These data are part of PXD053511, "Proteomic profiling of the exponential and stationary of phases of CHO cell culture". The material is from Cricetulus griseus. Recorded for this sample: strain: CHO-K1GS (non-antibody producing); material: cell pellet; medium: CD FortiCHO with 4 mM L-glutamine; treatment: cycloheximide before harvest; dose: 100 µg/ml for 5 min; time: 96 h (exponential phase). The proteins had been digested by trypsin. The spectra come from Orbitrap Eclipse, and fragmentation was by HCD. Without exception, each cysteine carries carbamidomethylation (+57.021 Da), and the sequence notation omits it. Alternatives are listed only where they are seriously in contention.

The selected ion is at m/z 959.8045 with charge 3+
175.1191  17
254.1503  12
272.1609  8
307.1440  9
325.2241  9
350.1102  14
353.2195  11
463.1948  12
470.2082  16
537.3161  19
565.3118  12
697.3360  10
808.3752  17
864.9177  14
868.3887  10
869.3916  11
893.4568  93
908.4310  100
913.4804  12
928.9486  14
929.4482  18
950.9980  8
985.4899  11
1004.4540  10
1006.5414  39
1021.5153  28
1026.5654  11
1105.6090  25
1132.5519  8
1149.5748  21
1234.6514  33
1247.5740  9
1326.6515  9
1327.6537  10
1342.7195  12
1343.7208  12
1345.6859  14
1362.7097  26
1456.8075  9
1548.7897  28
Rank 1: DQHDTFFLKDPAEALQLPMDYVQR - good
Modified residues: none
Molecular formula: C129H193N33O40S
Calculated monoisotopic mass: 2876.3803 Da
Bond coverage: 9 of 23
From protein: Phenylalanine--tRNA ligase alpha subunit (Farsa, G3HCX7)
Species: Cricetulus griseus
Measured neutral mass: 2876.392 Da
Order not fixed by the main ion series: D1-L8, P11-A14, P18-D20, Y21-Q23
Fragment ions: 908.4310 is y7; 1021.5153 is y8; 1149.5748 is y9; 929.4482 is b16++ isotope; 808.3752 is b14++; 175.1191 is y1; 864.9177 is b15++; 928.9486 is b16++; 565.3118 is y4; 985.4899 is b17++; 1004.4540 is b8; 1247.5740 is b10; 1132.5519 is b9
Probable co-eluting peptide: LGTVWQEVLPVNIYCK, charge 2, m/z 960.01; its peaks: 272.1609 is b3; 307.1440 is y2; 470.2082 is y3; 697.3360 is y5; 893.4568 is y7; 913.4804 is b8; 1006.5414 is y8; 1026.5654 is b9; 1105.6090 is y9; 1234.6514 is y10; 1362.7097 is y11; 1548.7897 is y12